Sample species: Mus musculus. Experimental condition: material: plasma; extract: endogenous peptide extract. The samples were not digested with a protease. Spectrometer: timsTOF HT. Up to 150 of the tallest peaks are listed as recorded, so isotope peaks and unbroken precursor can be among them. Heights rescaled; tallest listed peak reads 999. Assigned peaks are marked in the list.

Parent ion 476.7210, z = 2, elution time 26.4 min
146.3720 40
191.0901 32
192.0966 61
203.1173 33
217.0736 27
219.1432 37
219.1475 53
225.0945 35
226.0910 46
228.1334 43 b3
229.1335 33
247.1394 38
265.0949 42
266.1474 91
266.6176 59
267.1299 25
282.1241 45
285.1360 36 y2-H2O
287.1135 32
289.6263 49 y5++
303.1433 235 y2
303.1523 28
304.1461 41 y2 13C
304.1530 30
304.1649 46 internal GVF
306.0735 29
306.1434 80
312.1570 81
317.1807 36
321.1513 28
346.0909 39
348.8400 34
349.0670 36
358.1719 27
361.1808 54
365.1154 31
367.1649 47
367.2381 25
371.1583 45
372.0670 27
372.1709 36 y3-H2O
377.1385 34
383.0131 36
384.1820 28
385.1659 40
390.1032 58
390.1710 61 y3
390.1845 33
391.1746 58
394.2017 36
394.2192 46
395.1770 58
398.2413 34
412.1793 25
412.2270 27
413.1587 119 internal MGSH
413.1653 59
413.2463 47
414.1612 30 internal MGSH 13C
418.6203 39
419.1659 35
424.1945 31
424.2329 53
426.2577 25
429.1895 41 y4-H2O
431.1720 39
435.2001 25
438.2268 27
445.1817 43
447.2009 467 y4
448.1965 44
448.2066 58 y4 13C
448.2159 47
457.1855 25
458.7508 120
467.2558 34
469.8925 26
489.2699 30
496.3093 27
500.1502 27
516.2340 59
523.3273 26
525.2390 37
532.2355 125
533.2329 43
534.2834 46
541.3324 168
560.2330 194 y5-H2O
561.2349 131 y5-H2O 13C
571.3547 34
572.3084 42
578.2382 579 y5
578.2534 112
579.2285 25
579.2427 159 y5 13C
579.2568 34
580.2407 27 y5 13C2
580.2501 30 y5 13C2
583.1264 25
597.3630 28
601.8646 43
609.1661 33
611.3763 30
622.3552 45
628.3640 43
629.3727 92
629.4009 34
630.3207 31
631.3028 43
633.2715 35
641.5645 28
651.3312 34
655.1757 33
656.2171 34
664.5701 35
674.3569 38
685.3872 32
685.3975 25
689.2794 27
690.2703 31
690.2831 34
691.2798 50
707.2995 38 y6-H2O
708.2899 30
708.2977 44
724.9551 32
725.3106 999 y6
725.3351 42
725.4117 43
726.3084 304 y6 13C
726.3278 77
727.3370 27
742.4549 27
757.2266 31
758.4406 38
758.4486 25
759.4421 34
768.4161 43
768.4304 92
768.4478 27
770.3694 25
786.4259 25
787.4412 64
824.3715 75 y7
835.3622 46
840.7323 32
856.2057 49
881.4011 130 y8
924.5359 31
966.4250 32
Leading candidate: AGVFMGSHF
Chance of being right: 99%
Mods: none
Chemical formula: C44H61N11O11S
Intensity explained: 43%
Bond coverage: 7 of 8
Source protein: Ubiquitin-ribosomal protein eS31 fusion protein (Rps27a, P62983)
Precursor neutral mass: 951.427 Da
Order not fixed by the main ion series: H8-F9